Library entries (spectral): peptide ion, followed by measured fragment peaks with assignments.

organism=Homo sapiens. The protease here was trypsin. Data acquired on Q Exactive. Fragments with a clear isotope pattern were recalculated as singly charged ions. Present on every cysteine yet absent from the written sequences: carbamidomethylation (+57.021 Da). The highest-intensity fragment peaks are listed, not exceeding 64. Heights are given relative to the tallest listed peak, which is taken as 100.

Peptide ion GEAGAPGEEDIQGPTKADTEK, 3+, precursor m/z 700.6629
187.071;100 [b2] 1714.815;65 [y16] 528.193;61 [int(PGEED)] 946.482;54 [y9] 258.108;52 [b3] 284.124;46 [int(PGE)]
159.076;43 [a2] 178.053;38 213.086;37 155.081;32 [int(PG)] 1057.522;29 [y10-NH3] 377.204;26 [y3]
413.165;26 [int(PGEE)] 315.129;24 [b4] 358.173;22 [a5] 147.113;21 [y1] 386.167;21 [b5] 341.146;21
185.092;18 340.160;16 889.462;16 [y8] 200.103;15 [int(AGA)] 510.182;14 210.026;14
563.268;13 [y5] 257.127;12 1187.635;8 [y11] 368.156;8 [b5-H2O] 186.086;8 [int(QG)] 270.108;7
170.045;7 482.189;6 1075.541;6 1056.325;6 769.339;6 173.093;5
240.097;5 [b3-H2O] 269.122;5 1302.651;5 [y12] 311.135;5 287.134;5 [a4] 950.536;5
258.142;5 [y2-H2O] 146.091;4 1000.718;4 283.141;4 [int(QGP)] 276.154;4 [y2] 1074.570;4
571.174;4 317.244;4 492.232;4 [y4] 431.135;4 351.133;4 249.104;4
210.080;3 159.268;3
Probability correct: 99%